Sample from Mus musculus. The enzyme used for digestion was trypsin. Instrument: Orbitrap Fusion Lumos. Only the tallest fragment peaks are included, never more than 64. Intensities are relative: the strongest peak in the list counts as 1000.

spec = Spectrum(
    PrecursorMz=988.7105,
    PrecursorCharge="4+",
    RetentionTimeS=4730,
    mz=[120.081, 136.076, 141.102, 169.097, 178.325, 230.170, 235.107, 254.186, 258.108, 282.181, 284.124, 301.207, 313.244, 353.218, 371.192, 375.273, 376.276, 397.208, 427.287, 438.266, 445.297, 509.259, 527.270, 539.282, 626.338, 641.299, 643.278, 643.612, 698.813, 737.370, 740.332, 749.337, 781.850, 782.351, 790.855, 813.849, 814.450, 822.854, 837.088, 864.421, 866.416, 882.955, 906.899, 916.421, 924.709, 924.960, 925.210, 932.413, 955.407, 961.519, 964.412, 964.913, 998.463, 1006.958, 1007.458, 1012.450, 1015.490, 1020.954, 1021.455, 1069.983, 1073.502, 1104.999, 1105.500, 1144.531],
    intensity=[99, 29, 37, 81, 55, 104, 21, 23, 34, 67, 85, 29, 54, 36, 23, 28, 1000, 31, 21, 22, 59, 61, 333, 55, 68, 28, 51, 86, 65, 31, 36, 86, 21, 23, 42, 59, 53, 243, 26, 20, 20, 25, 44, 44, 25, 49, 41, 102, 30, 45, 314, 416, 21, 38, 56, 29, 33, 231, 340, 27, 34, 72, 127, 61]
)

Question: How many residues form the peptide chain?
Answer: 31 residues long.

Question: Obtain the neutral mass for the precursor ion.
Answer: That works out to 3950.813 Da: (m/z − 1.00728) × 4.

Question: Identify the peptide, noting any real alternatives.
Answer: (tmt)-AHC(mmts)LSEVEHDTM(ox)PADLPAIAADFVEDQEVC(triox)K(tmt) [very likely, 90%]

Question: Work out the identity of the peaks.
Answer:
* 120.081 = Imm-F
* 141.102 = internal PA-CO
* 169.097 = internal PA
* 230.170 = tag ion
* 258.108 = internal QE
* 282.181 = internal LPA
* 284.124 = internal PAD
* 301.207 = b1+
* 353.218 = internal PAIA
* 371.192 = internal IAAD
* 376.276 = y1+
* 397.208 = internal PADL
* 438.266 = b2+
* 509.259 = y2-H2O+
* 527.270 = y2+
* 539.282 = internal PAIAAD
* 626.338 = y3+
* 641.299 = b9++
* 643.278 = b15+++
* 643.612 = b15+++ iso1
* 698.813 = b10++
* 737.370 = y4-H2O+
* 740.332 = b11-H2O++
* 749.337 = b11++
* 813.849 = b12-H2O++
* 822.854 = b12++
* 866.416 = y5-NH3+
* 906.899 = b14++
* 916.421 = b6+
* 955.407 = b15-H2O++
* 964.412 = b15++
* 964.913 = b15++ iso1
* 998.463 = y6+
* 1015.490 = b7+
* 1020.954 = b16++
* 1021.455 = b16++ iso1
* 1104.999 = b18++
* 1105.500 = b18++ iso1
* 1144.531 = b8+